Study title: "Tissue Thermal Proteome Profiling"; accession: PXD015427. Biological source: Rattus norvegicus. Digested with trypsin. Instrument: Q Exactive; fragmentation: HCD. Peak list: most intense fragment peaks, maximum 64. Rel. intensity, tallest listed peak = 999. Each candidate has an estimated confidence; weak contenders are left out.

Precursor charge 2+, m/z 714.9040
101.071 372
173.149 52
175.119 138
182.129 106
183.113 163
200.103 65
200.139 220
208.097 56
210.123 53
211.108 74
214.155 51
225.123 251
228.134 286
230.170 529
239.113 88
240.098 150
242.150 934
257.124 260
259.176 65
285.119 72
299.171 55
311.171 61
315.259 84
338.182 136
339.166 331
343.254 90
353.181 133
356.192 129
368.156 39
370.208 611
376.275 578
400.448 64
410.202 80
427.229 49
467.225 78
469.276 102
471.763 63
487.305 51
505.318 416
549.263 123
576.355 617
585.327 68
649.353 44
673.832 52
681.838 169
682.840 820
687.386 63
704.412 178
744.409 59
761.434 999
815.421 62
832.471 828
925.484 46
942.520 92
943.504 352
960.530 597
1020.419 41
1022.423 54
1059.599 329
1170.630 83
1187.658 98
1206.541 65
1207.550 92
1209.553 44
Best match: LQQVQAGQAEK(+229.16) (0.99)
Modifications: a TMT 6/10/11-plex tag on K11
Chemical formula: C58[13C]4H106N17[15N]O20
Calculated mass: 1427.7935 Da
Matched intensity: 73%
Backbone bonds with an ion: 9 of 10
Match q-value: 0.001
Observed mass: 1427.793 Da
Residues whose order the peaks leave open: L1-Q2
Explained peaks: imm Q = 101.07 | int QA = 200.10 | int QV-CO = 200.14 | a2 = 214.16 | b2-NH3 = 225.12 | int QV = 228.13 | tag ion = 230.17 | b2 = 242.15 | int QQ = 257.12 | int VQA = 299.17 | b3-NH3 = 353.18 | int QQV = 356.19 | b3 = 370.21 | y1 = 376.28 | int QVQA = 427.23 | b4 = 469.28 | y7-H2O²⁺ = 471.76 | y2-H2O = 487.31 | y2 = 505.32 | y3 = 576.36 | y9-H2O²⁺ = 585.33 | y10-H2O²⁺ = 649.35 | y4-NH3 = 687.39 | y4 = 704.41 | y5-NH3 = 744.41 | y5 = 761.43 | y6 = 832.47 | y7-H2O = 942.52 | y7-NH3 = 943.50 | y7 = 960.53 | y8 = 1059.60 | y9-NH3 = 1170.63 | y9 = 1187.66